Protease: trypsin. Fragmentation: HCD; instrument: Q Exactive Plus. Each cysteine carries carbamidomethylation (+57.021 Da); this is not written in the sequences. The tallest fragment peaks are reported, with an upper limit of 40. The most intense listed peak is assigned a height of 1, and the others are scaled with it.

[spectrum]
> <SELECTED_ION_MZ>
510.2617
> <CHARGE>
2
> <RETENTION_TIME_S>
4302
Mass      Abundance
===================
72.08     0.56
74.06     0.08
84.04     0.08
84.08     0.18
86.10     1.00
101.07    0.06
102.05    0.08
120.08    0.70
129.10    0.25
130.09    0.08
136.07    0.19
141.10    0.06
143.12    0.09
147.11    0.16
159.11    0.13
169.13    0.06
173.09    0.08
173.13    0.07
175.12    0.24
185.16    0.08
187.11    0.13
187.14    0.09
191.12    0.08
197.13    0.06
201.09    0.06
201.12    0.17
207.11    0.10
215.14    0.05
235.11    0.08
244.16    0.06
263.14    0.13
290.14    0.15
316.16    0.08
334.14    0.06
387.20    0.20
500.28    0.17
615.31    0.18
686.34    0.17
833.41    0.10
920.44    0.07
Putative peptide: VSFAN[+0.9840]LPDR
Match probability: 0.99
Lower-ranked matches: none in contention
Modifications: deamidation on N5 | Chemical formula: C45H70N12O15 | Theoretical neutral mass: 1018.5084 Da | Precursor mass error: +0.5 ppm | Share of listed intensity explained: 64% | Bonds covered: 8 of 8 | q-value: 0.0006 | Stretches of unproven order: none
Identified fragments: imm(L/I) (86.10), imm(F) (120.08), imm(V) (72.08), y1 (175.12), y3 (387.20), y5 (615.31), y6 (686.34), y4 (500.28), y2 (290.14), b2 (187.11), a2 (159.11), y7 (833.41), int SF-CO (207.11), b3-H2O (316.16), int SF (235.11), y8 (920.44), int FAN[+0.9840] (334.14)